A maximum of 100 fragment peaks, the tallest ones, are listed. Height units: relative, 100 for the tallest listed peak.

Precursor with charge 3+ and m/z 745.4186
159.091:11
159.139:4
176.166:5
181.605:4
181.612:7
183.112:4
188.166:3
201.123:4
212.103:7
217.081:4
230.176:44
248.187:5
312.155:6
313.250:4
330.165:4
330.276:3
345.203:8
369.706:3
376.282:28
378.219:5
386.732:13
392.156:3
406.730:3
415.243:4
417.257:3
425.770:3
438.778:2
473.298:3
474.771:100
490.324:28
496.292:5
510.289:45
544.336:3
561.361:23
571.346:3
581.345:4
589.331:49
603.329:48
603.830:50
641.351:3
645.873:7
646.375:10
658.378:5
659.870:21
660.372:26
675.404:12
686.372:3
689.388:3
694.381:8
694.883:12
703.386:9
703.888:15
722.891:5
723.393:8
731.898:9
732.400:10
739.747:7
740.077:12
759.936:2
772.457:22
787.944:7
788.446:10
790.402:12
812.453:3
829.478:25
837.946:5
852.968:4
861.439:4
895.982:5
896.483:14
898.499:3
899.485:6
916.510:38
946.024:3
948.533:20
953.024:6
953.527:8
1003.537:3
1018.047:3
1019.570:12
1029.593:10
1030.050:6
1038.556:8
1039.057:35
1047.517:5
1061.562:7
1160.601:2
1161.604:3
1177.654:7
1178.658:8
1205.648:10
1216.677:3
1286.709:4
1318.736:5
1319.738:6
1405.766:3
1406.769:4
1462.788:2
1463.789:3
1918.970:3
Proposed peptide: [+229.1629]-DK[+229.1629]MDAWLSGPNANK[+229.1629]
How sure: 99%
Lower-ranked matches: none
PTMs: a TMT 6/10/11-plex tag on the N-terminus, a TMT 6/10/11-plex tag on K2 and a TMT 6/10/11-plex tag on K14
Formula: C90[13C]12H163N22[15N]3O28S
Precursor mass error: +9.2 ppm
Protein: D-galactose/methyl-galactoside binding periplasmic protein MglB (mglB, P0AEE5)
Stretches of unproven order: K2-M3
Fragment annotation:
159.091  imm. W
183.112  LS-H2O internal
201.123  LS internal
212.103  PN internal
345.203  b1
376.282  y1
378.219  y5-NH3^2
386.732  y5^2
406.730  y6-NH3^2
415.243  y6^2
417.257  b3^2
473.298  y2-NH3
474.771  b4^2
490.324  y2
510.289  b5^2
544.336  y3-NH3
561.361  y3
603.329  b6^2
603.830  b6^2 M+1
658.378  y4-NH3
659.870  b7^2
660.372  b7^2 M+1
675.404  y4
694.381  b8-H2O^2
694.883  b8-H2O^2 M+1
703.386  b8^2
703.888  b8^2 M+1
722.891  b9-H2O^2
723.393  b9-NH3^2
731.898  b9^2
732.400  b9^2 M+1
739.747  precursor-NH3^3
740.077  precursor-NH3^3 M+1
772.457  y5
812.453  y6-NH3
829.478  y6
898.499  y7-H2O
899.485  y7-NH3
916.510  y7
948.533  b4
1019.570  b5
1029.593  y8
1177.654  a6
1178.658  a6 M+1
1205.648  b6
1286.709  y10
1318.736  b7
1319.738  b7 M+1
1405.766  b8
1406.769  b8 M+1
1462.788  b9
1463.789  b9 M+1

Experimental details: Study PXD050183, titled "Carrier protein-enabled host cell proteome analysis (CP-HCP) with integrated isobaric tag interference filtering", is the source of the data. The sample was taken from Escherichia coli. The study tests how a high-abundance recombinant protein (BSA) interferes with quantification of E. coli host cell proteins in TMT-multiplexed carrier-proteome experiments. It compares MS2 and MS3 (SPS with real-time search) acquisition methods and introduces an interference detection channel to flag co-isolation and co-fragmentation. Experimental condition: strain: DH5-alpha; material: cell lysate digest; medium: LB broth. The peptides result from digestion with trypsin. Instrument: Orbitrap Fusion; fragmentation: HCD.